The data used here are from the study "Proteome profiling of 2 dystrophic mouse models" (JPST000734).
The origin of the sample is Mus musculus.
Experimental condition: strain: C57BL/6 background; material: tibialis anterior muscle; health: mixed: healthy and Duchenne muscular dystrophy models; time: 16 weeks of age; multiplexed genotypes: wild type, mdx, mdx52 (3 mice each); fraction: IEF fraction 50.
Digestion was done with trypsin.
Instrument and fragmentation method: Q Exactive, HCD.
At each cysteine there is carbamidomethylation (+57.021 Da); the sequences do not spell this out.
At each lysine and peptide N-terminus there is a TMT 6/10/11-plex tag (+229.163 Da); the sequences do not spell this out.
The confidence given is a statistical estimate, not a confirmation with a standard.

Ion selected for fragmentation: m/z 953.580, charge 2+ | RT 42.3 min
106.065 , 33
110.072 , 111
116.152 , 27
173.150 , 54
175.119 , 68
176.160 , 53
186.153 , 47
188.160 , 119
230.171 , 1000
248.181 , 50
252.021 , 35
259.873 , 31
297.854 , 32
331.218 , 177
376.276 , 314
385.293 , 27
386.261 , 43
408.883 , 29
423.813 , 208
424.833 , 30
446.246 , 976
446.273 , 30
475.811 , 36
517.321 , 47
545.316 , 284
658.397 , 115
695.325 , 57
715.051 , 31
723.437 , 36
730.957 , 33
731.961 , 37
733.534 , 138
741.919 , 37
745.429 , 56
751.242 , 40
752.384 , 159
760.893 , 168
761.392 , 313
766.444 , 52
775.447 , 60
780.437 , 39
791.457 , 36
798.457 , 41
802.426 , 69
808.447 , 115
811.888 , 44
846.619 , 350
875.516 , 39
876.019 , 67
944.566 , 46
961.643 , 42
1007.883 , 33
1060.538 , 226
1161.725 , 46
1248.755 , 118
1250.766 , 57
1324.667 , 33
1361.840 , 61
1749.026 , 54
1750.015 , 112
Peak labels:
  376.276 y1 +K
  733.534 y2 +K
  846.619 y3 +I
  961.643 y4 +D
  1161.725 y6 +AE
  1248.755 y7 +S
  1361.840 y8 +L
  730.957 y9(2+) +V
  331.218 b1 +T
  446.246 b2 +D
  545.316 b3 +V
  658.397 b4 +L
  745.429 b5 +S
  1060.538 b8 +AED
  798.457 b6-H2O
  517.321 a3
  944.566 parent-H2O(2+)
  230.171 cleaved tag
Potential peptides:
* TDVLSAEDIKK, probability 99%
Calculated mass: 1905.1391 Da
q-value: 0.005
Protein's organism: Mus musculus
Observed mass: 1905.145 Da
Peptide ends: one end was not made by the enzyme
Order taken from the database: A6-E7